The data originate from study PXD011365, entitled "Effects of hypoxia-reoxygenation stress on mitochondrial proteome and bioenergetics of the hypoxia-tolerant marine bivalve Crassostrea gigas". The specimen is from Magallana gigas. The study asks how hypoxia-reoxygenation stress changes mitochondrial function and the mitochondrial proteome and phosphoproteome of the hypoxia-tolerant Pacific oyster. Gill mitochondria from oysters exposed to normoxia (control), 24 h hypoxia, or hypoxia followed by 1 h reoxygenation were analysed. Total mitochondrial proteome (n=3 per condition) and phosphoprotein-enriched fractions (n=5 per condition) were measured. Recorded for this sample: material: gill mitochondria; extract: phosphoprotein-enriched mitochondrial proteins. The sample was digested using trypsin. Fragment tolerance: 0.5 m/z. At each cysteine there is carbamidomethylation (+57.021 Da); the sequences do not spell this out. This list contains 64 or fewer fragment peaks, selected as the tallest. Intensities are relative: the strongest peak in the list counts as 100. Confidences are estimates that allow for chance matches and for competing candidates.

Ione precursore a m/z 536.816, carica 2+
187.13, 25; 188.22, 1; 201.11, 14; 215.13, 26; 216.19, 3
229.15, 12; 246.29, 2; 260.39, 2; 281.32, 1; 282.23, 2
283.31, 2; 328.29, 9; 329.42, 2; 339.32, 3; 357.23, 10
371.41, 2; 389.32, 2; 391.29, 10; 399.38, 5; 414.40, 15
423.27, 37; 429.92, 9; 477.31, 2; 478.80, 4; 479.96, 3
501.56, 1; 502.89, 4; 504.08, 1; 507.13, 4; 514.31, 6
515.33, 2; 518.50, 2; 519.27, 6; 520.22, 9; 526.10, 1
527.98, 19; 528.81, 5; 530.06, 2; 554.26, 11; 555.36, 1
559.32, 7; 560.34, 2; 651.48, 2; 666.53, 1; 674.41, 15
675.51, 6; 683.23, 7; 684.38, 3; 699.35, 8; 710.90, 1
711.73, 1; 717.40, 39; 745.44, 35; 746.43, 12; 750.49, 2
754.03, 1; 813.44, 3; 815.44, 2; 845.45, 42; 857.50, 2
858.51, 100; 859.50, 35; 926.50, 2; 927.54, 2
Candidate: TLLADGLELK (0.99)
PTMs: none
Theoretical neutral mass: 1071.6176 Da
Cleavages seen: 7 of 9
Neutral mass: 1071.617 Da
Peaks accounted for:
187.13, 25 = a2; 188.22, 1 = ?; 201.11, 14 = ?; 215.13, 26 = b2; 216.19, 3 = ?
229.15, 12 = ?; 246.29, 2 = ?; 260.39, 2 = ?; 281.32, 1 = ?; 282.23, 2 = ?
283.31, 2 = ?; 328.29, 9 = b3; 329.42, 2 = ?; 339.32, 3 = ?; 357.23, 10 = ?
371.41, 2 = ?; 389.32, 2 = ?; 391.29, 10 = ?; 399.38, 5 = b4; 414.40, 15 = ?
423.27, 37 = ?; 429.92, 9 = y8^2+; 477.31, 2 = ?; 478.80, 4 = ?; 479.96, 3 = ?
501.56, 1 = ?; 502.89, 4 = ?; 504.08, 1 = ?; 507.13, 4 = ?; 514.31, 6 = b5
515.33, 2 = b5 M+1; 518.50, 2 = ?; 519.27, 6 = ?; 520.22, 9 = ?; 526.10, 1 = ?
527.98, 19 = prec-18^2+; 528.81, 5 = ?; 530.06, 2 = ?; 554.26, 11 = ?; 555.36, 1 = ?
559.32, 7 = y5; 560.34, 2 = y5 M+1; 651.48, 2 = ?; 666.53, 1 = ?; 674.41, 15 = y6
675.51, 6 = y6 M+1; 683.23, 7 = ?; 684.38, 3 = b7; 699.35, 8 = ?; 710.90, 1 = ?
711.73, 1 = ?; 717.40, 39 = ?; 745.44, 35 = y7; 746.43, 12 = y7 M+1; 750.49, 2 = ?
754.03, 1 = ?; 813.44, 3 = b8; 815.44, 2 = ?; 845.45, 42 = ?; 857.50, 2 = ?
858.51, 100 = y8; 859.50, 35 = y8 M+1; 926.50, 2 = b9; 927.54, 2 = ?